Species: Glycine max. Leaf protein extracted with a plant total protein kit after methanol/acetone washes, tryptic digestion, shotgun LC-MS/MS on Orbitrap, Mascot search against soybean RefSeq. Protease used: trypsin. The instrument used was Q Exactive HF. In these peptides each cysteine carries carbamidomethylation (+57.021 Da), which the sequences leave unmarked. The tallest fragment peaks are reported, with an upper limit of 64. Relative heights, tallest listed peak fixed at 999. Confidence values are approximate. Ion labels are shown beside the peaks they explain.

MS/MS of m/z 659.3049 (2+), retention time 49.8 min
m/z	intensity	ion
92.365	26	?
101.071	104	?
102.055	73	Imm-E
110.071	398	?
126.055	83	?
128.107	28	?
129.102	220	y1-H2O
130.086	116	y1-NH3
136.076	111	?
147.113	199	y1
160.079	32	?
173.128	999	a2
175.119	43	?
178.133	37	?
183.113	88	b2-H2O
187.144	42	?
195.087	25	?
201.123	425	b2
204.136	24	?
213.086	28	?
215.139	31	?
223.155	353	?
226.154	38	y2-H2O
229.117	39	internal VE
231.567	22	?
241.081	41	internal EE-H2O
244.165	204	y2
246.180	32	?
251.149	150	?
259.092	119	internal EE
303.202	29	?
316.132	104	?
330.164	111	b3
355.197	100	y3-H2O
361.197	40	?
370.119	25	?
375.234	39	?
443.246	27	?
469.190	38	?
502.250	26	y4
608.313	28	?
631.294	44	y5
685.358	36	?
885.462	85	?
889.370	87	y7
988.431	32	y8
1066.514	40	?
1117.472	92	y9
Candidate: TVEVEEEEEPK - confident, 99%
Modified residues: none; Explained intensity: 60%; Backbone bonds with an ion: 7 of 10; Measured neutral mass: 1316.595 Da; Residues whose order the peaks leave open: T1-V2